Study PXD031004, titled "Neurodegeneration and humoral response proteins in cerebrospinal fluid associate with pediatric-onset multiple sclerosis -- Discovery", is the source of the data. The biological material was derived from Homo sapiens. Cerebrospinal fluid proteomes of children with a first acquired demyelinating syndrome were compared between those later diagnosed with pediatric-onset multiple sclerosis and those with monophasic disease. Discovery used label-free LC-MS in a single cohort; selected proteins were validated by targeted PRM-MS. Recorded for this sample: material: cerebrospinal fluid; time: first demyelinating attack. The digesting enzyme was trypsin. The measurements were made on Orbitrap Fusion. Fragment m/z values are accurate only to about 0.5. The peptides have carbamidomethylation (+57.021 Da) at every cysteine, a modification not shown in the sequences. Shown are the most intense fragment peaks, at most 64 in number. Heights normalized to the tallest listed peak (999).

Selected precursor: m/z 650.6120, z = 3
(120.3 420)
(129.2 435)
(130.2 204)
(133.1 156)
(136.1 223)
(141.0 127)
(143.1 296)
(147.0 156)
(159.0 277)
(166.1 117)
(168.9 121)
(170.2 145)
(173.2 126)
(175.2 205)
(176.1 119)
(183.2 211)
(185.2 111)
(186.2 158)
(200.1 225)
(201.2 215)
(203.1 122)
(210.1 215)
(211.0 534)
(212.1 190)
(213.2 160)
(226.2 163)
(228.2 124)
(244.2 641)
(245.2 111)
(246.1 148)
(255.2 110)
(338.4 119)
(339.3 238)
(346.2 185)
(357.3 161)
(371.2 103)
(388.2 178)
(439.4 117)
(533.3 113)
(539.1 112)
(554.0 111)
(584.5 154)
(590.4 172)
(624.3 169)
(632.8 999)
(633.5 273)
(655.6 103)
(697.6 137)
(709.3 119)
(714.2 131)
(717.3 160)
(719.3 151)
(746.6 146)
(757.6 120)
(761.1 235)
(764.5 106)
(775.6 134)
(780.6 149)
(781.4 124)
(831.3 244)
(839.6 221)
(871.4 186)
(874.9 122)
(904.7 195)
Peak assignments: y1 +R at 175.2; y4 +CEC at 624.3; y8 2+ at 584.5; y9 2+ +P at 632.8; y11 2+ +NL at 746.6; b2 +AN at 186.2; b3 +C at 346.2; Imm-Y at 136.1; Imm-W at 159.0
Call: ANCINLPGWYHCECR [firm]
Modified residues: only the fixed ones
Chemical formula: C82H120N26O24S3
Mass error: +0.6 ppm
Cleavages seen: 7 of 14
Species: Homo sapiens